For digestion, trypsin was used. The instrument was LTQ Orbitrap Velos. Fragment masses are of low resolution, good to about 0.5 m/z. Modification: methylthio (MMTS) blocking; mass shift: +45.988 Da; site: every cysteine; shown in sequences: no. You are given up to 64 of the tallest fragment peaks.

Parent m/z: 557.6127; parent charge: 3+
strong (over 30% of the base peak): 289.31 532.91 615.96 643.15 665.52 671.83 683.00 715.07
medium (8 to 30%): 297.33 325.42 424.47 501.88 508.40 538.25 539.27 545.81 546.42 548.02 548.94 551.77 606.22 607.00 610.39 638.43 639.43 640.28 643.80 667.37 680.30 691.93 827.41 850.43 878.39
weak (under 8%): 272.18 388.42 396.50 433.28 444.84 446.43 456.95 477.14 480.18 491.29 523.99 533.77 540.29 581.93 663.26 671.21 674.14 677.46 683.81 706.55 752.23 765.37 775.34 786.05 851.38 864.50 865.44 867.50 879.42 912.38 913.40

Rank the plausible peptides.
QNVVDINLHFSDNR
Reliability: 0.99
Close rivals: none

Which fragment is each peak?
y2 (289.31); y4 (491.29); y5 (638.43); y6 (775.34); y7 2+ (444.84); y8 2+ (501.88); y10 2+ (615.96); y11 2+ (665.52); y12 2+ (715.07); b12 2+ (691.93); y2-NH3 (272.18); y10-H2O 2+ (607.00); b5-H2O (538.25); b7-H2O (765.37); b9-H2O 2+ (508.40); b12-H2O 2+ (683.00); precursor-H2O 3+ (551.77)